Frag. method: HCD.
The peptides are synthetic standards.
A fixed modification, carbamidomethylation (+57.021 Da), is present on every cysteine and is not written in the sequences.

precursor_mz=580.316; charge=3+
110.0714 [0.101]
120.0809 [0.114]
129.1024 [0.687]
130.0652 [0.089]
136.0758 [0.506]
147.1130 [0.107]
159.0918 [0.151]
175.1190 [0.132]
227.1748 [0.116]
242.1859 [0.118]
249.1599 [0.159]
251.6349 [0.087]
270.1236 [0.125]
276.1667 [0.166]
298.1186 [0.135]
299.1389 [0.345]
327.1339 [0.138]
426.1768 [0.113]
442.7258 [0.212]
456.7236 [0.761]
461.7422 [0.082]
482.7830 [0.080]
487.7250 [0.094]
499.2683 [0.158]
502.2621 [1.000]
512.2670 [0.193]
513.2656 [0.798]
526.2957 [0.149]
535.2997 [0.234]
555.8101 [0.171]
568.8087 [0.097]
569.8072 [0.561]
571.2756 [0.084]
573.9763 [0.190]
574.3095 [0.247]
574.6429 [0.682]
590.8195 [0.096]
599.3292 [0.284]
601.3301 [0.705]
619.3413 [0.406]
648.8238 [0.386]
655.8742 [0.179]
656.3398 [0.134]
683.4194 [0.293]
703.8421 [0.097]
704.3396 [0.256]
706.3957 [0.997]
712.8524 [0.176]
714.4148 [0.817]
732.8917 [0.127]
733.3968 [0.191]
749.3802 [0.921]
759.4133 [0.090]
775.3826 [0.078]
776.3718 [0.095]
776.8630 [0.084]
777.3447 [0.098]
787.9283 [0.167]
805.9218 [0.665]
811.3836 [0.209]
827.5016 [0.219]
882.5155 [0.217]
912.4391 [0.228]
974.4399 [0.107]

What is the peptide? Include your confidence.
KLWMESHLIVPETR
Confidence in the match: 99%
Other contenders: none in contention

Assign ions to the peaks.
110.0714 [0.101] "imm H"
120.0809 [0.114] "none"
129.1024 [0.687] "none"
130.0652 [0.089] "none"
136.0758 [0.506] "none"
147.1130 [0.107] "none"
159.0918 [0.151] "imm W"
175.1190 [0.132] "y1"
227.1748 [0.116] "int. LI"
242.1859 [0.118] "b2"
249.1599 [0.159] "none"
251.6349 [0.087] "y4 2+"
270.1236 [0.125] "none"
276.1667 [0.166] "y2"
298.1186 [0.135] "none"
299.1389 [0.345] "none"
327.1339 [0.138] "none"
426.1768 [0.113] "none"
442.7258 [0.212] "none"
456.7236 [0.761] "b7 2+"
461.7422 [0.082] "none"
482.7830 [0.080] "y8 2+"
487.7250 [0.094] "none"
499.2683 [0.158] "none"
502.2621 [1.000] "y4"
512.2670 [0.193] "none"
513.2656 [0.798] "b8 2+"
526.2957 [0.149] "y9 2+"
535.2997 [0.234] "none"
555.8101 [0.171] "none"
568.8087 [0.097] "none"
569.8072 [0.561] "b9 2+"
571.2756 [0.084] "none"
573.9763 [0.190] "none"
574.3095 [0.247] "p-H2O 3+"
574.6429 [0.682] "p-NH3 3+"
590.8195 [0.096] "y10 2+"
599.3292 [0.284] "none"
601.3301 [0.705] "y5"
619.3413 [0.406] "b10 2+"
648.8238 [0.386] "none"
655.8742 [0.179] "none"
656.3398 [0.134] "y11 2+"
683.4194 [0.293] "none"
703.8421 [0.097] "none"
704.3396 [0.256] "none"
706.3957 [0.997] "none"
712.8524 [0.176] "none"
714.4148 [0.817] "y6"
732.8917 [0.127] "none"
733.3968 [0.191] "none"
749.3802 [0.921] "y12 2+"
759.4133 [0.090] "none"
775.3826 [0.078] "b6"
776.3718 [0.095] "none"
776.8630 [0.084] "none"
777.3447 [0.098] "none"
787.9283 [0.167] "none"
805.9218 [0.665] "y13 2+"
811.3836 [0.209] "none"
827.5016 [0.219] "y7"
882.5155 [0.217] "none"
912.4391 [0.228] "b7"
974.4399 [0.107] "none"

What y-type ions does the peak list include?
y1, y2, y4, y5, y6, y7, y8, y9, y10, y11, y12 and y13.

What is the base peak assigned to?
Identity of m/z 502.2621: y4 - the last 4 residues (PETR), charge 1+.